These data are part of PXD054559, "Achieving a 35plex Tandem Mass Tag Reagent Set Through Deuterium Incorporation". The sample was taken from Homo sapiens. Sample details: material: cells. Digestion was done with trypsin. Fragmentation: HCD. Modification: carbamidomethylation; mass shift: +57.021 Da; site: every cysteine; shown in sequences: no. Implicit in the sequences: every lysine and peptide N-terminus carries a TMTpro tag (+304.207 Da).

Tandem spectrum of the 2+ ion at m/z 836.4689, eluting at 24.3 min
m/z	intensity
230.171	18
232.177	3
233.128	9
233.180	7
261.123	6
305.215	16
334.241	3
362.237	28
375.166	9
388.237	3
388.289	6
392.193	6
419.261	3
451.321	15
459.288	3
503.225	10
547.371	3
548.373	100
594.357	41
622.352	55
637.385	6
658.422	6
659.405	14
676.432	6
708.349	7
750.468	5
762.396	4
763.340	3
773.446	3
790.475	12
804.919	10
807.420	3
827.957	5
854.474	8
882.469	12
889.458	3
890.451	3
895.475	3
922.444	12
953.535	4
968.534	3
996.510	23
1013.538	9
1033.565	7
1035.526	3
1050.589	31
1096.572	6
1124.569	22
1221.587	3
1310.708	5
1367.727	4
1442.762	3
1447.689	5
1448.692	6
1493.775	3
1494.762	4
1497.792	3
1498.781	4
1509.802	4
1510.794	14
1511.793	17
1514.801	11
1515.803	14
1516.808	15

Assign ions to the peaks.
233.128	internal-PY-CO
261.123	internal-PY
305.215	tag ion
334.241	a1
362.237	b1
375.166	internal-PYN
451.321	y1
459.288	b2
503.225	internal-PYNQ
548.373	y2
594.357	a3
622.352	b3
658.422	y3-H2O
659.405	y3-NH3
676.432	y3
763.340	internal-PYPYNQ
773.446	y4-NH3
790.475	y4
827.957	precursor-NH3^2
854.474	a5
882.469	b5
953.535	y5
996.510	b6
1033.565	y6-NH3
1050.589	y6
1096.572	a7
1124.569	b7
1310.708	y8

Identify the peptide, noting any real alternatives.
GPYPYNQPK [very strong]

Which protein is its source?
RNA helicase aquarius (AQR, O60306), residues 788 to 796.

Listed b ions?
b1, b2, b3, b5, b6 and b7.

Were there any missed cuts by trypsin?
There are none.